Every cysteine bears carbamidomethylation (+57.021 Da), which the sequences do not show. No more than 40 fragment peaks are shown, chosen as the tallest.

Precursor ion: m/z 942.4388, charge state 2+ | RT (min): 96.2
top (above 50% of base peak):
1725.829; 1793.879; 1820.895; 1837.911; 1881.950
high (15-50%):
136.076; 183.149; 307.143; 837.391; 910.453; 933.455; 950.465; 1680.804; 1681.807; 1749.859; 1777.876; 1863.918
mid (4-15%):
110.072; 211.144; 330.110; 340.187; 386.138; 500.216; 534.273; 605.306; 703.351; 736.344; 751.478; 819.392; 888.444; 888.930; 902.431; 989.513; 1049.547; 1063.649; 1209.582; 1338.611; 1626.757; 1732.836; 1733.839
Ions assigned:
136.076 → Y immonium
837.391 → y7+
950.465 → y8+
307.143 → y2+
933.455 → y8-NH3+
1209.582 → y10+
1338.611 → y11+
736.344 → y6+
605.306 → y5+
1049.547 → y9+
819.392 → y7-H2O+
534.273 → y4+
Best candidate: GDYPLECVLTMANICK
Confidence: very high, 99%
Other possibilities: none in contention
Modifications: only the fixed ones
Formula: C80H130N20O26S3
Calculated monoisotopic mass: 1882.8627 Da
Matched intensity: 18%
Bond coverage: 9 of 15
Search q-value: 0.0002
Source protein: Pyruvate kinase (LOC552007, A0A7M7LRZ9)
Residues: 411-426
Organism: Apis mellifera
Measured neutral mass: 1882.863 Da

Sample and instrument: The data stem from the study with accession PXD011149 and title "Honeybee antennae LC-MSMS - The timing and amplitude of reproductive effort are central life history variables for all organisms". The origin of the sample is Apis mellifera. The digestion used trypsin. The mass spectrometer was Q Exactive.